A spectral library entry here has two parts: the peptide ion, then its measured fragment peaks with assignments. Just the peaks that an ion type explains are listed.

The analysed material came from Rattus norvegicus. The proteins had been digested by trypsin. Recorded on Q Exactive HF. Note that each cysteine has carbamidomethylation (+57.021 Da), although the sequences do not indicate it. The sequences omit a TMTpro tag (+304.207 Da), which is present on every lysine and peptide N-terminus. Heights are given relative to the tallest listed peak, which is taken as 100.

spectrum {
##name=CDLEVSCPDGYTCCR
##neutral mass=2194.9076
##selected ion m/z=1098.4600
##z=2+
• Masse 175.119 Int. 5 y(1)
• Masse 305.214 Int. 3 tag ion
• Masse 318.123 Int. 4 y(2)-17
• Masse 335.149 Int. 2 y(2)
• Masse 437.250 Int. 2 a(1)
• Masse 465.245 Int. 7 b(1)
• Masse 478.153 Int. 3 y(3)-17
• Masse 495.180 Int. 2 y(3)
• Masse 579.201 Int. 3 y(4)-17
• Masse 580.272 Int. 24 b(2)
• Masse 596.228 Int. 3 y(4)
• Masse 665.360 Int. 2 a(3)
• Masse 693.356 Int. 9 b(3)
• Masse 759.291 Int. 2 y(5)
• Masse 794.403 Int. 4 a(4)
• Masse 798.303 Int. 2 y(6)-18
• Masse 799.286 Int. 3 y(6)-17
• Masse 816.312 Int. 100 y(6)
• Masse 822.398 Int. 28 b(4)
• Masse 893.471 Int. 2 a(5)
• Masse 914.312 Int. 2 y(7)-17
• Masse 921.466 Int. 15 b(5)
• Masse 931.338 Int. 2 y(7)
• Masse 990.488 Int. 3 b(6)-18
• Masse 1008.499 Int. 8 b(6)
• Masse 1011.365 Int. 5 y(8)-17
• Masse 1028.392 Int. 18 y(8)
• Masse 1140.534 Int. 4 a(7)
• Masse 1150.519 Int. 5 b(7)-18
• Masse 1168.529 Int. 8 b(7)
• Masse 1171.396 Int. 2 y(9)-17
• Masse 1188.422 Int. 8 y(9)
• Masse 1258.427 Int. 1 y(10)-17
• Masse 1275.455 Int. 20 y(10)
• Masse 1374.523 Int. 16 y(11)
• Masse 1380.609 Int. 12 b(9)
• Masse 1485.558 Int. 1 y(12)-18
• Masse 1503.566 Int. 9 y(12)
• Masse 1600.693 Int. 1 b(11)
• Masse 1616.650 Int. 23 y(13)
• Masse 1713.656 Int. 2 y(14)-18
• Masse 1731.677 Int. 7 y(14)
}
How sure: 99%

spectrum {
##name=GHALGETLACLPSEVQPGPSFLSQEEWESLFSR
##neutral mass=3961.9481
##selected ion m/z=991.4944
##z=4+
• Masse 120.081 Int. 15 immonium F
• Masse 155.082 Int. 9 int. PG
• Masse 157.097 Int. 9 int. PS-28
• Masse 159.092 Int. 9 immonium W
• Masse 167.082 Int. 15 int. PS-18
• Masse 175.119 Int. 10 y(1)
• Masse 185.092 Int. 15 int. PS
• Masse 262.151 Int. 10 y(2)
• Masse 296.125 Int. 22 int. PSE-18
• Masse 314.135 Int. 23 int. PSE
• Masse 339.166 Int. 7 int. PGPS
• Masse 409.220 Int. 13 y(3)
• Masse 413.203 Int. 16 int. PSEV
• Masse 458.240 Int. 9 int. LACL
• Masse 486.235 Int. 7 int. PGPSF
• Masse 499.295 Int. 22 b(2)
• Masse 522.304 Int. 6 y(4)
• Masse 541.262 Int. 11 int. PSEVQ
• Masse 570.330 Int. 40 b(3)
• Masse 599.319 Int. 7 int. PGPSFL
• Masse 609.336 Int. 28 y(5)
• Masse 683.416 Int. 30 b(4)
• Masse 738.379 Int. 15 y(6)
• Masse 740.438 Int. 16 b(5)
• Masse 841.486 Int. 7 a(6)
• Masse 869.480 Int. 50 b(6)
• Masse 924.457 Int. 29 y(7)
• Masse 952.517 Int. 79 b(7)-18
• Masse 970.528 Int. 73 b(7)
• Masse 1053.497 Int. 35 y(8)
• Masse 1055.617 Int. 16 a(8)
• Masse 1065.602 Int. 44 b(8)-18
• Masse 1083.614 Int. 52 b(8)
• Masse 1136.641 Int. 9 b(9)-18
• Masse 1154.650 Int. 100 b(9)
• Masse 1182.543 Int. 26 y(9)
• Masse 1286.686 Int. 30 a(10)
• Masse 1310.603 Int. 16 y(10)
• Masse 1314.681 Int. 66 b(10)
• Masse 1379.621 Int. 7 y(11)-18
• Masse 1397.635 Int. 60 y(11)
• Masse 1399.770 Int. 9 a(11)
• Masse 1427.764 Int. 34 b(11)
• Masse 1510.719 Int. 26 y(12)
• Masse 1657.787 Int. 10 y(13)
• Masse 1841.871 Int. 12 y(15)
• Masse 1995.946 Int. 41 y(17)
}
How sure: 99%